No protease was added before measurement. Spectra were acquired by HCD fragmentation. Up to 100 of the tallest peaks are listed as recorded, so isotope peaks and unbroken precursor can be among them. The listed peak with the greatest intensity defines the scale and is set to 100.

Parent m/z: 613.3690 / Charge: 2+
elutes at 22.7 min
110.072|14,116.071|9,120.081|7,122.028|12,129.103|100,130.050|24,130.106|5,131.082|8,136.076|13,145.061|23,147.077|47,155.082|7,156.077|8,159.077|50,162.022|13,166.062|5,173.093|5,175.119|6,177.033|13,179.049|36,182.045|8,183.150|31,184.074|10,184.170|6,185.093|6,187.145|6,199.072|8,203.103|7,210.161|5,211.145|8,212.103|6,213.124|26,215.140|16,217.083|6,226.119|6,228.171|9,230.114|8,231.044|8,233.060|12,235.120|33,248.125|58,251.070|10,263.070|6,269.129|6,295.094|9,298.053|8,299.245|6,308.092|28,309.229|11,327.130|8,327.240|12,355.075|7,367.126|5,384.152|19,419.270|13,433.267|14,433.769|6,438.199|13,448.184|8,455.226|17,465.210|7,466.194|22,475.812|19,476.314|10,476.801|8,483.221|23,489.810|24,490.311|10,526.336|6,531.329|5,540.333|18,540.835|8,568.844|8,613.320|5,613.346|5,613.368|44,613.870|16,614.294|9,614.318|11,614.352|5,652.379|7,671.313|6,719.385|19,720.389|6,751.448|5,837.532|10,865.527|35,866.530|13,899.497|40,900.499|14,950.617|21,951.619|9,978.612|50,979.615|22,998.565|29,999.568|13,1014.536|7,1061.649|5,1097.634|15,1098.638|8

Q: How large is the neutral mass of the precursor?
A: M = (m/z − 1.00728) × 2 = 1224.723 Da.

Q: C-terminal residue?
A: A (alanine).

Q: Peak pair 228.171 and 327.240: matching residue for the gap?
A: The peaks are 99.069 apart, matching valine (V) with residue mass 99.068.

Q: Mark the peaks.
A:
y2+ +GA	147.077
y3+ +T	248.125
y9+	899.497
y10+ +V	998.565
y11+ +V	1097.634
b2+ +KV	228.171
b3+ +V	327.240
b8+	865.527
b8++	433.267
b9+ +I	978.612
b9++	489.810
b10++ +T	540.333
b11++ +G	568.844
y3-H2O+	230.114
b2-H2O+	210.161
b2-NH3+	211.145
b3-H2O+	309.229
b10-H2O+	1061.649
b10-H2O++	531.329
a3+	299.245
a8+	837.532
a9+	950.617
precursor++	613.368
int(PRDAVI)	652.379
b8++ isotope	433.769
b9++ isotope	490.311
b10++ isotope	540.835
precursor++ isotope	613.870
b8+ isotope	866.530
y9+ isotope	900.499
a9+ isotope	951.619
b9+ isotope	979.615
y10+ isotope	999.568
y11+ isotope	1098.638

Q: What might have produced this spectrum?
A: KVVPRDAVITGA - 0.99